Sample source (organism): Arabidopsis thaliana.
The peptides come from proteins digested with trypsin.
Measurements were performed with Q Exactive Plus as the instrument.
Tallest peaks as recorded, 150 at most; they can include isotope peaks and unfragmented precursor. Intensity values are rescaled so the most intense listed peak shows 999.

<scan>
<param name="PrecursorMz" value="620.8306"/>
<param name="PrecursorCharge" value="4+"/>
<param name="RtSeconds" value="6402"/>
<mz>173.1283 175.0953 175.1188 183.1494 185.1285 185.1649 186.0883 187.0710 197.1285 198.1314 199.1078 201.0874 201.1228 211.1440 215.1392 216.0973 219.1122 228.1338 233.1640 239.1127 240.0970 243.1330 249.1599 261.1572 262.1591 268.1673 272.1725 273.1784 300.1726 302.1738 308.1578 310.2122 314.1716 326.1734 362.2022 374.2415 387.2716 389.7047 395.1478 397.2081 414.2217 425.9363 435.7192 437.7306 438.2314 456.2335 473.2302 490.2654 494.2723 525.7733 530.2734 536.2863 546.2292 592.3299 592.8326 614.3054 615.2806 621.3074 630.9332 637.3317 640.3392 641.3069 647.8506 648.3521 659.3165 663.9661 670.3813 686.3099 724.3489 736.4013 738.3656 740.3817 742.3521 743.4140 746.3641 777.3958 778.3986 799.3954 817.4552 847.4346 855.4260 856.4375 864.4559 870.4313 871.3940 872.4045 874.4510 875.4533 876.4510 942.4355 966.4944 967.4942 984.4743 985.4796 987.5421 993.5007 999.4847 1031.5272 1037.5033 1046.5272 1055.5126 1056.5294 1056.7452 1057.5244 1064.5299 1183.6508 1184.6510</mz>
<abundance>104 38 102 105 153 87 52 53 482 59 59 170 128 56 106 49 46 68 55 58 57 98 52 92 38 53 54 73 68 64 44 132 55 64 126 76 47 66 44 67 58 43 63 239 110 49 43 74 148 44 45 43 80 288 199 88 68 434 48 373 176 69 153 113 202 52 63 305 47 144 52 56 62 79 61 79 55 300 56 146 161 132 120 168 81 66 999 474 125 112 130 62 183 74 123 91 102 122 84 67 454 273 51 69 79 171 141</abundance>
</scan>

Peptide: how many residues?
Residues: 23.

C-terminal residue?
The residue is lysine (K).

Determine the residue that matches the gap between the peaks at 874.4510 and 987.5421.
They sit 113.0911 apart, and that matches leucine or isoleucine (L/I) (residue mass 113.0841).

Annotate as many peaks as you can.
y3 at 261.1572; y4 at 374.2415; y6 at 640.3392; y7 at 777.3958; y8 at 874.4510; y8²⁺ at 437.7306; y9 at 987.5421; y9²⁺ at 494.2723; y11 at 1183.6508; y11²⁺ at 592.3299; b2 at 201.1228; b6 at 659.3165; b8 at 855.4260; b9 at 984.4743; b10 at 1055.5126; y12-H2O²⁺ at 647.8506; b6-H2O at 641.3069; b7-H2O at 738.3656; b10-H2O at 1037.5033; a2 at 173.1283; internal-LGG at 228.1338; internal-PVI at 310.2122; internal-EAI at 314.1716; internal-PVEA at 397.2081; internal-PHHEL at 614.3054; y3+i at 262.1591; y8²⁺+i at 438.2314; y11²⁺+i at 592.8326; y12-H2O²⁺+i at 648.3521; y7+i at 778.3986; y8+i at 875.4533; y8+2i at 876.4510; b9+i at 985.4796; y11+i at 1184.6510

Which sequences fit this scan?
- LSGYHTPVEAIEPVIPHHELGGK - 99%